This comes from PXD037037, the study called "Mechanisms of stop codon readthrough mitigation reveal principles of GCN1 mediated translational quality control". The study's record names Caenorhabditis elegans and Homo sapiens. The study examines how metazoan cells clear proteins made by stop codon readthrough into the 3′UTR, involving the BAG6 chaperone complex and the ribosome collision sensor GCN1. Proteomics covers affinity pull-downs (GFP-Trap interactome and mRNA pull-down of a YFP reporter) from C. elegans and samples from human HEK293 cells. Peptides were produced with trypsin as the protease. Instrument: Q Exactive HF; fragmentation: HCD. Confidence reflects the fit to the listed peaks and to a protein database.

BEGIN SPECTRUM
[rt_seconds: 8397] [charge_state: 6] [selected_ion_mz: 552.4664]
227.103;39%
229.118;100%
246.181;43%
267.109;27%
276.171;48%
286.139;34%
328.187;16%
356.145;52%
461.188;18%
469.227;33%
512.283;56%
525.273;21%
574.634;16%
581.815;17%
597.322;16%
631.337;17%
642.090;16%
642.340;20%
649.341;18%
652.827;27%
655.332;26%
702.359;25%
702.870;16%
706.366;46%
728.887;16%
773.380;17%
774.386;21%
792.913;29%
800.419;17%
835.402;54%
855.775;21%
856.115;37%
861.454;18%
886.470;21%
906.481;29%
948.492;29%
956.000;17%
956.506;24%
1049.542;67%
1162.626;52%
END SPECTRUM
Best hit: LDVAAFKPEELK[Carboxymethyl]VNLEGHVLTIEGHHEVK (0.35) / LDVAAFK[Carboxymethyl]PEELKVNLEGHVLTIEGHHEVK (0.35)
Observed mass: 3308.755 Da
Interpreted peaks, assuming the first:
246.181  y(2)
512.283  y(4)
649.341  y(5)
706.366  y(6)
835.402  y(7)
948.492  y(8)
1049.542  y(9)
525.273  y(9)++
1162.626  y(10)
581.815  y(10)++
792.913  y(14)++
906.481  y(16)++
956.000  y(17)++
855.775  y(22)+++
229.118  b(2)
328.187  b(3)
956.506  b(17)++
227.103  internal PE
267.109  internal HE
276.171  internal FK
286.139  internal DVA
356.145  internal PEE
461.188  internal EGHH
469.227  internal PEEL
655.332  internal PEELK[Carboxymethyl]
856.115  y(22)+++ iso1